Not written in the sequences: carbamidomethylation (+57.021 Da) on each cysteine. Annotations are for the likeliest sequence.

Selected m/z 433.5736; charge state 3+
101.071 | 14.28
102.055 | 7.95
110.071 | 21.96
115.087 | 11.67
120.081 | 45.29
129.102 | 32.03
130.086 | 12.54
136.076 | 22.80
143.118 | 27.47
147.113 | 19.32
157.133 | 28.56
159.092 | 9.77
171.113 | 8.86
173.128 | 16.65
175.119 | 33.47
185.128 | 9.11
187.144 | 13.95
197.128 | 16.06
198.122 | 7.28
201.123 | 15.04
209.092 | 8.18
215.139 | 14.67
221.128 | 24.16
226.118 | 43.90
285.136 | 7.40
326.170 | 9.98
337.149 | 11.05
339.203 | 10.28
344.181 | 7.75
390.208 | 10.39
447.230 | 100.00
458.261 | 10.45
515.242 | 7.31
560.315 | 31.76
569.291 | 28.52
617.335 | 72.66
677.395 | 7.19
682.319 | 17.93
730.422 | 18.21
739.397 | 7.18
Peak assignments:
101.071  immonium Q
102.055  immonium E
143.118  internal-LG-CO
171.113  internal-LG
175.119  y1
187.144  a2
197.128  b2-H2O
198.122  internal-PQ-CO
215.139  b2
226.118  internal-PQ
326.170  b3-H2O
339.203  internal-PQL
344.181  b3
390.208  y3
447.230  y4
560.315  y5
569.291  b5
617.335  y6
730.422  y7
739.397  b7
Peptide matches: {"LTEPQLGLGSQR": "99%"}
Theoretical neutral mass: 1297.6990 Da; Precursor error: -0.0 ppm; Intensity explained: 59%; From protein: Stromal interaction molecule 1 (Stim1, P70302); Neutral mass: 1297.699 Da; Order not shown by the fragments: L1-T2, P4-Q5, S10-Q11

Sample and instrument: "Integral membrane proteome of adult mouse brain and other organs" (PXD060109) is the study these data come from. Species of origin: Mus musculus. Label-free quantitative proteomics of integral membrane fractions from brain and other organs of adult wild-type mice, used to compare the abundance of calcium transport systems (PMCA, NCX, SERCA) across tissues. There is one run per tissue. Proteins were cut into peptides with trypsin.